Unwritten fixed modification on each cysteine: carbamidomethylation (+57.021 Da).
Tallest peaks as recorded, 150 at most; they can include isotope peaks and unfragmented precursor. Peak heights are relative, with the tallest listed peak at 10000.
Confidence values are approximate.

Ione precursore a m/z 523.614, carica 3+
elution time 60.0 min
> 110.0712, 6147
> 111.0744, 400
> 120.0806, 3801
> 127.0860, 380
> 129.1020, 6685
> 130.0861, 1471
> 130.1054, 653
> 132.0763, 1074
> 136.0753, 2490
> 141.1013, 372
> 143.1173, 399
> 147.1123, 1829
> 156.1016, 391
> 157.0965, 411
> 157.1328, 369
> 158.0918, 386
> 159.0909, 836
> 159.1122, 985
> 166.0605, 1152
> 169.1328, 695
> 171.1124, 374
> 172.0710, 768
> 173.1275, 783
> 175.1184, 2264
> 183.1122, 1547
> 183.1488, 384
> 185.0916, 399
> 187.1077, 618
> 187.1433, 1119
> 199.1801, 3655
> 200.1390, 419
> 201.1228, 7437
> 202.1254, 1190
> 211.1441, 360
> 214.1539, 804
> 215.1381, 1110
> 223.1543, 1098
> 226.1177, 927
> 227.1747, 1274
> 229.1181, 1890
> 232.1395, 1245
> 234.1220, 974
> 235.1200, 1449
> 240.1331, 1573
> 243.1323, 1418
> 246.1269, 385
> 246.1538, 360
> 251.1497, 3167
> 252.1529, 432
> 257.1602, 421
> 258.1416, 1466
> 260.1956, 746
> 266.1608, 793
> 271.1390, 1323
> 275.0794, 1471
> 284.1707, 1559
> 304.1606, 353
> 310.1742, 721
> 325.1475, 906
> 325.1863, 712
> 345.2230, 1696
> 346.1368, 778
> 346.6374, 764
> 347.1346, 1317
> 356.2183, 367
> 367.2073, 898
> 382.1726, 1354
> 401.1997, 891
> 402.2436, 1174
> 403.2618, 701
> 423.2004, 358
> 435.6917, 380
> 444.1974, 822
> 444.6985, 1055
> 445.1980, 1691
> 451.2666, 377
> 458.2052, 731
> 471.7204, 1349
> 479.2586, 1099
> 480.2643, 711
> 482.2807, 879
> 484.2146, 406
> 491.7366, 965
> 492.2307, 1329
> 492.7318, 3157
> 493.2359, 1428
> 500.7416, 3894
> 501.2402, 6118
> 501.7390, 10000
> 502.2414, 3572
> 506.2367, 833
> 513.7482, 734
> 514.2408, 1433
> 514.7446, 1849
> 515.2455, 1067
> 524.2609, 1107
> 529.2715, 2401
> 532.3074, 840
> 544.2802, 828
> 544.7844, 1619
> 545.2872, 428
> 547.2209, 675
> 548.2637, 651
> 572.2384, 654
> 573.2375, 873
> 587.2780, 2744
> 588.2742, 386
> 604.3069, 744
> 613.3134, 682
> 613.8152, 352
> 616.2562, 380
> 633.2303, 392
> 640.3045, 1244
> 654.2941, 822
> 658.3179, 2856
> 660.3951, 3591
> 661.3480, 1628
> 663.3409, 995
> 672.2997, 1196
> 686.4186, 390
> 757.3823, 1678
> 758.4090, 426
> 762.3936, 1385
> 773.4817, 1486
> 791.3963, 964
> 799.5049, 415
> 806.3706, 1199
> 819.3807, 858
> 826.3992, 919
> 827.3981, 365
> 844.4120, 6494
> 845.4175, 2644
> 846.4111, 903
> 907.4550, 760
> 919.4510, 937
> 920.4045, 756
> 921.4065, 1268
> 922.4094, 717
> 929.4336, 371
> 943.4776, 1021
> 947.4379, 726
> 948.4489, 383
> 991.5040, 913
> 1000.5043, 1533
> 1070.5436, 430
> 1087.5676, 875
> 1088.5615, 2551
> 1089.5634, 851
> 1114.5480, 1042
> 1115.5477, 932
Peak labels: y1 +K 147.1123 | y2 +H 284.1707 | y5 +GST 529.2715 | y6 +E 658.3179 | y7 +V 757.3823 | y8 +S 844.4120 | y9 +V 943.4776 | y10 +G 1000.5043 | y11 +N 1114.5480 | b2 +IL 227.1747 | b3 +E 356.2183 | y1-H2O 129.1020 | y1-NH3 130.0861 | y2-H2O 266.1608 | y3-H2O 367.2073 | y6-H2O 640.3045 | y8-H2O 826.3992 | a2 199.1801 | VNG internal 271.1390 | H immonium 110.0712 | H immonium 13C 111.0744 | y1-H2O 13C 130.1054 | y8-H2O 13C 827.3981 | y8 13C 845.4175 | y11 13C 1115.5477
Leading candidate: ILEVNGVSVEGSTHK
Probability: 99%
Modifications: none
Theoretical neutral mass: 1567.8206 Da
Cleavages seen: 11 of 14
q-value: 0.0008
Precursor neutral mass: 1567.820 Da
Residues whose order the peaks leave open: G11-T13

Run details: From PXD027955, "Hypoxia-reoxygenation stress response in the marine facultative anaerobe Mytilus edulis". The analysed material came from Mytilus edulis. Recorded for this sample: material: digestive gland mitochondria; extract: phosphoprotein enrichment; treatment: hypoxia-reoxygenation (10 min anoxia, 15 min reoxygenation). Proteolytic enzyme: trypsin. The mass spectrometer was Q Exactive.